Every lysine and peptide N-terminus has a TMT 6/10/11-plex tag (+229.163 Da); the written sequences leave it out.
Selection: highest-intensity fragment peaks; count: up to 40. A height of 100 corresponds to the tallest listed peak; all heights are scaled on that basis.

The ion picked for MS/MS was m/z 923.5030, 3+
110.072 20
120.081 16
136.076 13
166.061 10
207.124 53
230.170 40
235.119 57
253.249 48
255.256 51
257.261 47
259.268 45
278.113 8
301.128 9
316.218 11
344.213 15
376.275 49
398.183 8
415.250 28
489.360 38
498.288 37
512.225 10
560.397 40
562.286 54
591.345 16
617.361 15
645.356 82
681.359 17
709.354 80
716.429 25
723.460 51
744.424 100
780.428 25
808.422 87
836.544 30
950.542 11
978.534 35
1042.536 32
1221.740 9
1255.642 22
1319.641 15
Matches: {"NAM[Oxidation]FVPHYNLNANSIIYALK with an M+1 precursor": "uncertain", "NAM[Oxidation]FVPHYNLN[Deamidated]ANSIIYALK": "uncertain"}
Deamidation and a 13C precursor both add about 1 Da.
Precursor neutral mass: 2767.487 Da (M+1 peak)
Peak identities, taking the likeliest candidate: 110.072 -> imm H, 120.081 -> imm F, 136.076 -> imm Y, 207.124 -> internal PH-CO, 230.170 -> whole tag, 235.119 -> internal PH, 278.113 -> internal YN, 301.128 -> internal HY, 316.218 -> a1, 344.213 -> b1, 376.275 -> y1, 398.183 -> internal PHY, 415.250 -> b2, 489.360 -> y2, 498.288 -> b3-CH4SO, 512.225 -> internal PHYN, 560.397 -> y3, 562.286 -> b3, 645.356 -> b4-CH4SO, 681.359 -> a4, 709.354 -> b4, 716.429 -> y11-NH3 2+, 723.460 -> y4, 744.424 -> b5-CH4SO, 780.428 -> a5, 808.422 -> b5, 836.544 -> y5, 978.534 -> b7-CH4SO, 1042.536 -> b7, 1221.740 -> y9, 1255.642 -> b9-CH4SO, 1319.641 -> b9

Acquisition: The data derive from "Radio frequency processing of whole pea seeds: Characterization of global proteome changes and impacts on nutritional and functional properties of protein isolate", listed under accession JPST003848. Derived from Lathyrus oleraceus subsp. oleraceus. Recorded for this sample: material: seed protein isolate. Proteins were subjected to digestion with trypsin. These spectra were measured on Q Exactive.